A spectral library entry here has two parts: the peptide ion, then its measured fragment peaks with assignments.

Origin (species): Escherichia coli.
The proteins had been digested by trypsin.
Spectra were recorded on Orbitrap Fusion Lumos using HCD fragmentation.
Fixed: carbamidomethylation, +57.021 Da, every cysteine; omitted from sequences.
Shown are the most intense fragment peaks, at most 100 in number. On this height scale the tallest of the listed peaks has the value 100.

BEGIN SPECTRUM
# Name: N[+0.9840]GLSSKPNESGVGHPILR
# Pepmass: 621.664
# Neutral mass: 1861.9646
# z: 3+
1494.501 -> I=7
1317.272 -> I=8
1275.687 -> I=11 <y12>
1228.585 -> I=18 <b13>
1171.565 -> I=10 <b12>
1072.493 -> I=21 <b11>
1015.472 -> I=7 <b10>
1004.512 -> I=8
942.504 -> I=12
935.544 -> I=12 <y9>
930.496 -> I=7
900.513 -> I=7
874.480 -> I=8 <y17++>
853.923 -> I=7
851.913 -> I=8
848.513 -> I=19 <y8>
844.938 -> I=9 <b17++>
842.404 -> I=12
818.400 -> I=46
814.445 -> I=19
802.379 -> I=8
799.400 -> I=7 <b8>
793.935 -> I=22
789.426 -> I=62 <y15++>
786.908 -> I=9
782.883 -> I=8
761.833 -> I=9
754.354 -> I=7
748.370 -> I=7
745.910 -> I=23 <y14++>
744.400 -> I=22
702.394 -> I=18 <y13++>
700.401 -> I=39
692.423 -> I=47 <y6>
683.326 -> I=41 <b14++>
676.312 -> I=9
669.328 -> I=17
652.361 -> I=8
651.797 -> I=9
642.334 -> I=7
638.346 -> I=78 <y12++>
635.810 -> I=12
635.400 -> I=18 <y5>
629.328 -> I=26
627.299 -> I=11
617.299 -> I=7
615.660 -> I=63 <precursor-H2O+++>
615.318 -> I=14
614.991 -> I=9
614.959 -> I=15
614.626 -> I=10
610.320 -> I=44
609.996 -> I=8
609.303 -> I=7
609.274 -> I=8
607.282 -> I=10
606.329 -> I=7
603.909 -> I=9
599.952 -> I=19
593.335 -> I=13
589.819 -> I=9 <y11++>
586.296 -> I=8
583.322 -> I=27 <y17+++>
582.279 -> I=8
581.628 -> I=10
575.324 -> I=100
571.220 -> I=10
564.649 -> I=11
545.934 -> I=7
543.352 -> I=11
543.284 -> I=10
536.750 -> I=7 <b11++>
534.772 -> I=10
526.619 -> I=15 <y15+++>
521.275 -> I=8
515.286 -> I=8
508.241 -> I=8 <b10++>
505.774 -> I=7
498.342 -> I=99 <y4>
468.276 -> I=22 <y9++>
396.249 -> I=7 <y7++>
373.173 -> I=8 <b4>
346.715 -> I=21 <y6++>
345.178 -> I=7 <a4>
329.117 -> I=7
318.204 -> I=13 <y5++>
315.167 -> I=13
286.140 -> I=10 <b3>
285.135 -> I=7
276.066 -> I=14
258.146 -> I=13 <a3>
243.109 -> I=7
242.187 -> I=41
227.176 -> I=11 <int. IL>
216.135 -> I=9 <int. SK>
199.181 -> I=11 <int. IL-CO>
178.289 -> I=51
178.284 -> I=24
175.119 -> I=14 <y1>
155.415 -> I=7
END SPECTRUM
Probability: 0.99

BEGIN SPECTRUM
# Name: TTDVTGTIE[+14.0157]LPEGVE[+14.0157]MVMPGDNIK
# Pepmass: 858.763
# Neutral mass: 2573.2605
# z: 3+
1701.885 -> I=7
1588.805 -> I=8
1570.789 -> I=9 <b15>
1529.740 -> I=14 <y14>
1459.761 -> I=10
1427.730 -> I=10 <b14>
1328.662 -> I=7 <b13>
1289.656 -> I=14
1243.621 -> I=6
1217.115 -> I=7
1208.109 -> I=10
1192.627 -> I=6
1181.592 -> I=85
1173.082 -> I=11
1158.616 -> I=14
1147.553 -> I=20 <y10>
1124.571 -> I=15
1116.063 -> I=4
1097.526 -> I=18
1067.058 -> I=23
1057.567 -> I=10
1045.545 -> I=28 <b10>
1027.534 -> I=15 <b10-H2O>
1010.492 -> I=6
1010.036 -> I=26
1004.494 -> I=24 <y9>
966.977 -> I=4
956.520 -> I=5
939.457 -> I=18
936.502 -> I=64
932.460 -> I=12 <b9>
927.498 -> I=5
914.449 -> I=10 <b9-H2O>
908.492 -> I=14
907.991 -> I=11
900.955 -> I=16
895.483 -> I=4
893.948 -> I=6 <y16++ isotope>
893.444 -> I=5 <y16++>
887.469 -> I=7
887.404 -> I=6
873.453 -> I=38 <y8>
868.419 -> I=21
856.427 -> I=5 <y8-NH3>
853.109 -> I=23
851.449 -> I=49
847.437 -> I=6
825.761 -> I=6
821.915 -> I=12 <y15++>
802.435 -> I=6
794.907 -> I=19
788.400 -> I=26
788.065 -> I=15
785.900 -> I=11
781.388 -> I=10
774.385 -> I=58 <y7>
772.884 -> I=5
772.383 -> I=4
771.391 -> I=9 <b8-H2O>
765.374 -> I=26 <y14++>
756.365 -> I=10
743.340 -> I=5
730.385 -> I=14
720.392 -> I=7
714.371 -> I=8
703.344 -> I=10
686.316 -> I=4
676.318 -> I=9 <b7>
657.360 -> I=9
657.294 -> I=6 <int. PEGVE[+14.0157]M>
645.332 -> I=5
643.344 -> I=100 <y6>
634.318 -> I=8
621.341 -> I=26
603.330 -> I=12
574.281 -> I=4 <y10++>
571.359 -> I=25
556.275 -> I=6
539.249 -> I=5
526.252 -> I=7 <int. PEGVE[+14.0157]>
518.247 -> I=6 <b5>
506.259 -> I=4
491.190 -> I=5
442.232 -> I=9
417.200 -> I=9 <b4>
399.226 -> I=4
383.194 -> I=6 <int. PEGV>
374.241 -> I=4 <y3>
355.199 -> I=7
327.204 -> I=7
318.131 -> I=6 <b3>
284.125 -> I=10 <int. PEG>
230.078 -> I=7
229.119 -> I=5
227.104 -> I=5
213.161 -> I=27
185.166 -> I=49
178.290 -> I=18
178.285 -> I=21
175.120 -> I=4
END SPECTRUM
Probability: 0.90